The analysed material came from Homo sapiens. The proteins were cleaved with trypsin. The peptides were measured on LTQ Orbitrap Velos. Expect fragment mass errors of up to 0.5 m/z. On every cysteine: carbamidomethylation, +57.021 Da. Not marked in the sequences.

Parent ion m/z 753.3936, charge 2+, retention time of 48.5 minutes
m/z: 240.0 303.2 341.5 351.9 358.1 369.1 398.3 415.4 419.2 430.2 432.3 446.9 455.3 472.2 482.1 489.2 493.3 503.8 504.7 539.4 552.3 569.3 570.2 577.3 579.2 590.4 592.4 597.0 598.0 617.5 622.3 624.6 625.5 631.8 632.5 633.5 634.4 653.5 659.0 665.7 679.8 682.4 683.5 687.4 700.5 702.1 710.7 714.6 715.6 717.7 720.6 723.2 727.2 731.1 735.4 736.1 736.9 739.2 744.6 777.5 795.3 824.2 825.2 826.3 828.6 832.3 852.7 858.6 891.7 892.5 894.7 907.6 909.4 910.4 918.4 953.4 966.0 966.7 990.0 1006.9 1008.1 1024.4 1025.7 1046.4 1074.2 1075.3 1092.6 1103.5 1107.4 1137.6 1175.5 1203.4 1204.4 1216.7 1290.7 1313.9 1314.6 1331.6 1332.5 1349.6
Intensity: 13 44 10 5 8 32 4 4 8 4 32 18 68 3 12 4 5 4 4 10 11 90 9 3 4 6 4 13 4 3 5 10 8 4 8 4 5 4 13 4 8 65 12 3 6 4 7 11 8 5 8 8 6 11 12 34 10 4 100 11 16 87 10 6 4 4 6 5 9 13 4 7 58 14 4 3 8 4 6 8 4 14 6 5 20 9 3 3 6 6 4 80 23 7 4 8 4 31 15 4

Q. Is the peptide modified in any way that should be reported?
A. Yes, as follows: cyclisation to pyroglutamate on the N-terminus.

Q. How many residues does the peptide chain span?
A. Peptide length = 12 residues.

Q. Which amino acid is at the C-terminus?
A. Arginine, i.e. R.

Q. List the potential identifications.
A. [Gln->pyro-Glu]-QQELDNLLHEKR
How sure: 99%

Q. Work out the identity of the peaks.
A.
m/z 744.6: prec-18^2
m/z 569.3: y4
m/z 824.2: b7
m/z 1203.4: b10
m/z 455.3: y7^2
m/z 682.4: y5
m/z 909.4: y7
m/z 303.2: y2
m/z 432.3: y3
m/z 369.1: b3
m/z 1331.6: b11
m/z 1204.4: b10 iso1
m/z 1074.2: b9
m/z 795.3: y6
m/z 1332.5: b11 iso1
m/z 1024.4: y8
m/z 910.4: y7 iso1
m/z 240.0: b2
m/z 597.0: b5
m/z 892.5: y7-17
m/z 683.5: y5 iso1
m/z 482.1: b4
m/z 552.3: y4-17
m/z 825.2: b7 iso1
m/z 570.2: y4 iso1
m/z 1075.3: b9 iso1
m/z 1137.6: y9
m/z 351.9: b3-17
m/z 1046.4: a9
m/z 579.2: b5-18
m/z 1175.5: a10
m/z 1314.6: b11-17
m/z 598.0: b5 iso1

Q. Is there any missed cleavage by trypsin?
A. 1, namely after K11.

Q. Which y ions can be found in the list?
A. y2, y3, y4, y5, y6, y7, y8 and y9.

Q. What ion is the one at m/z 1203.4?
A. The peak at m/z 1203.4 is b10: the first 10 residues (QQELDNLLHE), charge 1+.

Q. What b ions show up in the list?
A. b2, b3, b4, b5, b7, b9, b10 and b11.